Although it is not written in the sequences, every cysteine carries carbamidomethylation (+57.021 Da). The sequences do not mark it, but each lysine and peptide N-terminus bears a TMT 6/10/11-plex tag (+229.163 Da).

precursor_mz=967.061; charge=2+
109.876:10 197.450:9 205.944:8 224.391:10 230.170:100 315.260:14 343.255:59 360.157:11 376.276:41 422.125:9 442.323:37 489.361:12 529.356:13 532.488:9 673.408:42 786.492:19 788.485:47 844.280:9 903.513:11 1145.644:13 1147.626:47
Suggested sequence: LVSGSLPFDGQNLK
Reliability: 99%
Modified residues: only the fixed ones | Calculated mass: 1932.1086 Da | Explained intensity: 88% | Bond coverage: 9 of 13 | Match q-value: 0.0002 | Neutral mass: 1932.107 Da | Peptide ends: one end was not made by the enzyme | Order not fixed by the main ion series: G4-S5, P7-F8, G10-N12
Peak assignments: 376.276 y1 +K; 489.361 y2 +L; 788.485 y5 +GQN; 903.513 y6 +D; 1147.626 y8 +PF; 343.255 b1 +L; 442.323 b2 +V; 529.356 b3 +S; 673.408 b5 +GS; 786.492 b6 +L; 1145.644 b9 +PFD; 315.260 a1; 360.157 internal-PFD; 230.170 intact tag

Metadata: The sample was prepared from Homo sapiens. Kinobeads competition pull-down with PARP inhibitors (olaparib, talazoparib, niraparib) in a lysate mix of human cell lines and placenta, in a 9-point dose-response with TMT quantification. The aim is to find kinase off-targets of each inhibitor. Experimental condition: material: lysate mix of HEK293, K-562, HepG2 cells and placenta; method: kinobeads pull-down, TMT labelled. Cleavage enzyme: trypsin.